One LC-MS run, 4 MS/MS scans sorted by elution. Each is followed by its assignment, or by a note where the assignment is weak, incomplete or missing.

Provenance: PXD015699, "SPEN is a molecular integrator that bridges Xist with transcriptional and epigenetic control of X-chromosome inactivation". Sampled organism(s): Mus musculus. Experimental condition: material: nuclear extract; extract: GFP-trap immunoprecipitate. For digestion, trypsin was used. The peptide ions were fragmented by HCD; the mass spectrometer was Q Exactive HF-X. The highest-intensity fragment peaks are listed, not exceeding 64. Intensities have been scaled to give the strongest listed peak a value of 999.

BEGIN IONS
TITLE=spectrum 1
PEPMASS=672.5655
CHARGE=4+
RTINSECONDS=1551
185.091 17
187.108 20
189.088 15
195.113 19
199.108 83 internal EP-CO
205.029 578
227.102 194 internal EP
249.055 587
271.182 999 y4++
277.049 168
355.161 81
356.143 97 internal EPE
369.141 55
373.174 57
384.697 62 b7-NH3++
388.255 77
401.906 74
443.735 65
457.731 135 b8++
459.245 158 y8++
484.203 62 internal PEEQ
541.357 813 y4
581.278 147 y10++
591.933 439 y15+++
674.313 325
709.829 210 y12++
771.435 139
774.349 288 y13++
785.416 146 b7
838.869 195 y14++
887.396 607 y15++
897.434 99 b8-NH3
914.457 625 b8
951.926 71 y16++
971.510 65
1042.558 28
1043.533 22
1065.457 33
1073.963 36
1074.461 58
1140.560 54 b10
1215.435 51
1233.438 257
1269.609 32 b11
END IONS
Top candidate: KAKEQEAEPEEQEEDSSSDPRLR
Assignment confidence: 90%
Modified residues: none
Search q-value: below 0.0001
Order not shown by the fragments: K1-A7, Q12-E13, E14-D15, S16-D19, P20-R23

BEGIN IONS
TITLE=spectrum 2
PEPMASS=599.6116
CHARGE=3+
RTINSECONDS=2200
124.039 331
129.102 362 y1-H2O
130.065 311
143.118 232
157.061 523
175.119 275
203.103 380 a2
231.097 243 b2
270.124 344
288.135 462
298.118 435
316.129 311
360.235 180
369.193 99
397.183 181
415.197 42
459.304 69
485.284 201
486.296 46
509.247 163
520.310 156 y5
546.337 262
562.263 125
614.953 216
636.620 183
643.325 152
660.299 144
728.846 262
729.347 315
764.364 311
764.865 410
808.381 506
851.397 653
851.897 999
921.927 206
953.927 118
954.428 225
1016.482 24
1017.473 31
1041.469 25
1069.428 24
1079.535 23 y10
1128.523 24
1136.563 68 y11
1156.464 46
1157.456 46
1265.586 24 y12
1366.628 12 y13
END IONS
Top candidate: TEEATEGMEEAVSSKAK
Assignment confidence: 80%

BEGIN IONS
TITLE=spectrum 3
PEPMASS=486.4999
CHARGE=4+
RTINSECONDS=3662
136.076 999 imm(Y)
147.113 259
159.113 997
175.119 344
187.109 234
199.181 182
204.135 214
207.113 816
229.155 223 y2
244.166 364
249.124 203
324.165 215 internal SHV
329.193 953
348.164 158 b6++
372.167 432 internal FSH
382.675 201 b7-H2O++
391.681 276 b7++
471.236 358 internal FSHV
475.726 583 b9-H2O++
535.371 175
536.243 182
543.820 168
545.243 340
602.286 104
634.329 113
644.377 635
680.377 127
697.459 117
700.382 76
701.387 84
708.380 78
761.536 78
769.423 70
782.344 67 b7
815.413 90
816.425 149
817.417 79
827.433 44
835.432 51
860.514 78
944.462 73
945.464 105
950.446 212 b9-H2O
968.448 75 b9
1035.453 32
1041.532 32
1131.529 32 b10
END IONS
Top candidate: RTHNGESVSYLFSHVPL
Assignment confidence: 70%

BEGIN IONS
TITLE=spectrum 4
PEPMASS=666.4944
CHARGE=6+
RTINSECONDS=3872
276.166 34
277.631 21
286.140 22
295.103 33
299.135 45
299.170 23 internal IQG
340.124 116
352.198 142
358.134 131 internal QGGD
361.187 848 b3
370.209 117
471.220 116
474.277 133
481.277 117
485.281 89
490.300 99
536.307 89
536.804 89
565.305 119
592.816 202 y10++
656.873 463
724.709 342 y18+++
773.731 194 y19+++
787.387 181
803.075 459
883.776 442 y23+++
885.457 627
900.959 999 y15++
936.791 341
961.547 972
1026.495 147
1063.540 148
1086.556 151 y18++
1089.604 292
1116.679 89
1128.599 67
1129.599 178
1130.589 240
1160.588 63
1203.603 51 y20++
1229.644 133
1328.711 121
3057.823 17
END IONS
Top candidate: NFVIQGGDPTGTGTGGESFWGKPFKDEFRPNLSHTGR
Assignment confidence: 60%